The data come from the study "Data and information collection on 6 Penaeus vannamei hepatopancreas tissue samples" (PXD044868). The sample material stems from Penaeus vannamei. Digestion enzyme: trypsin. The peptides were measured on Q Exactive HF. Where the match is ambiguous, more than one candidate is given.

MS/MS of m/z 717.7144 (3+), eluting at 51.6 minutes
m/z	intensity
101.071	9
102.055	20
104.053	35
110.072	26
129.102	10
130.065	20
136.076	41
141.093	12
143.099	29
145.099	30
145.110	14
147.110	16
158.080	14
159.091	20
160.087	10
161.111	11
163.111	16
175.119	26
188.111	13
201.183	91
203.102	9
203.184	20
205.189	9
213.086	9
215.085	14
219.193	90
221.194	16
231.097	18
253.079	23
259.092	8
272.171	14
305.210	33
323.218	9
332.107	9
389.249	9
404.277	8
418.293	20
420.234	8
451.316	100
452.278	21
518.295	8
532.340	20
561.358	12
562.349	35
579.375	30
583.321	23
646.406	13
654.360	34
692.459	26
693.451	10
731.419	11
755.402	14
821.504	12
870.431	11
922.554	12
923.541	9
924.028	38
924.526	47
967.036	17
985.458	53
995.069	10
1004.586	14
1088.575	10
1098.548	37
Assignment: [+304.2054]-FMATN[+0.9840]DLMTELQK[+304.2054]
Probability correct: 0.99
Elemental formula: C80[13C]14H155N21[15N]2O29S2
Bonds covered: 12 of 12
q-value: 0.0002
Explained peaks: 451.316 [y1], 579.375 [y2], 692.459 [y3], 821.504 [y4], 922.554 [y5], 452.278 [b1], 583.321 [b2], 654.360 [b3], 755.402 [b4], 870.431 [b5], 985.458 [b6], 1098.548 [b7], 562.349 [y2-17], 518.295 [y6-18^2], 332.107 [internal TN[+0.9840]D], 101.071 [immonium Q], 102.055 [immonium E], 104.053 [immonium M], 305.210 [whole tag]